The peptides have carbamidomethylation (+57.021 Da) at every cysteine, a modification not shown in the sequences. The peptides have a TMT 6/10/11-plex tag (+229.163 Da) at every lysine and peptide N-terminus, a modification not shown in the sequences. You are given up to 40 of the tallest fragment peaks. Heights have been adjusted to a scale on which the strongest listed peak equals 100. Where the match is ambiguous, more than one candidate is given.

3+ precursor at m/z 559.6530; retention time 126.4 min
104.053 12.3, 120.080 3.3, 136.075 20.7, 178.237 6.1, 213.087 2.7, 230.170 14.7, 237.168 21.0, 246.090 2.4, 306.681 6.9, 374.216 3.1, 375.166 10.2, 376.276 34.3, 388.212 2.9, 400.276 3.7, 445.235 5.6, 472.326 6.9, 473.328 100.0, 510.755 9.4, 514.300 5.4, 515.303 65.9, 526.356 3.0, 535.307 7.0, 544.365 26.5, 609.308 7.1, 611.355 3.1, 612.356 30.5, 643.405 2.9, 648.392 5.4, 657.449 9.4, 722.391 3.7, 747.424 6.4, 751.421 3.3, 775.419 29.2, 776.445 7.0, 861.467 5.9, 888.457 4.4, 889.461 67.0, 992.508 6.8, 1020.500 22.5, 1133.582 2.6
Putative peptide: GLDPYNMLAPK [0.99]
PTMs: only the fixed ones
Formula: C71[13C]8H127N15[15N]2O20S
Mass error: -0.1 ppm
Organism: Felis catus
Stretches of unproven order: G1-L2
Explained peaks: 104.053 immonium M; 136.075 immonium Y; 213.087 int(DP); 230.170 intact tag; 237.168 y2(2+); 246.090 int(NM); 375.166 int(PYN); 376.276 y1; 400.276 b2; 473.328 y2; 515.303 b3; 526.356 y3-H2O; 544.365 y3; 612.356 b4; 657.449 y4; 747.424 a5; 775.419 b5; 861.467 a6; 889.461 b6; 992.508 a7; 1020.500 b7; 1133.582 b8

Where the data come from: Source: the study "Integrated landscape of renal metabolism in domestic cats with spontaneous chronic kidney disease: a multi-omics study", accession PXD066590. The sample was obtained from Felis catus. For digestion, trypsin was used. These spectra were measured on Orbitrap Fusion Lumos.